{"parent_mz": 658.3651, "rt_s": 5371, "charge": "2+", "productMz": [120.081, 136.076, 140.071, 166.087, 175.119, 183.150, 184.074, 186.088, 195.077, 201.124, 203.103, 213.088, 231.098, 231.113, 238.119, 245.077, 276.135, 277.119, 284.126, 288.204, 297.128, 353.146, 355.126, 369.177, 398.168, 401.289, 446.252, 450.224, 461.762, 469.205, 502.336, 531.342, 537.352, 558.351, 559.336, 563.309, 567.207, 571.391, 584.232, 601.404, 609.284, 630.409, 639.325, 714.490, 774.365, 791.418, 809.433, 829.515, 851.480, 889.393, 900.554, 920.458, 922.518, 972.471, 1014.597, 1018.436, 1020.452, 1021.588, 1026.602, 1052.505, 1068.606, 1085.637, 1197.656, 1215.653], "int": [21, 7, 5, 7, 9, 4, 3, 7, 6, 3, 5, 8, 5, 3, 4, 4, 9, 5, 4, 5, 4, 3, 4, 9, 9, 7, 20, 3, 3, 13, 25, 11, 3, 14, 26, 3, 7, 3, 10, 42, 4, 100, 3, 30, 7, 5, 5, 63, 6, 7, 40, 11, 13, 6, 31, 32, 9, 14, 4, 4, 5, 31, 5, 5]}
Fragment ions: 175.119 y(1); 186.088 internal AN; 201.124 internal VT; 203.103 a(2); 213.088 b(2)-H2O; 231.098 b(2); 284.126 b(3)-H2O; 288.204 y(2); 398.168 b(4)-H2O; 401.289 y(3); 469.205 b(5)-H2O; 502.336 y(4); 584.232 b(6)-H2O; 601.404 y(5); 714.490 y(6); 829.515 y(7); 900.554 y(8); 1014.597 y(9); 1068.606 y(10)-NH3; 1085.637 y(10)
First choice: ETANADIVTLLR - confident, 99%
Theoretical neutral mass: 1314.7143 Da
Mass error: +1.0 ppm
Intensity explained: 45%
Cleavages seen: 10 of 11
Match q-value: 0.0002
Source protein: Arf-GAP with coiled-coil, ANK repeat and PH domain-containing protein 1 (ACAP1, Q15027)
Precursor neutral mass: 1314.716 Da
Order taken from the database: E1-T2

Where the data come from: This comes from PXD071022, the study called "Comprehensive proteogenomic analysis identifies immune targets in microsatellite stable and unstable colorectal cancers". Taxon: Homo sapiens. Recorded for this sample: material: primary tumor tissue (colon); clinical group: colorectal adenocarcinoma; extract: HLA class I peptides (W6/32 immunoprecipitation). The peptides were analyzed without enzymatic digestion. Measured on Orbitrap Ascend.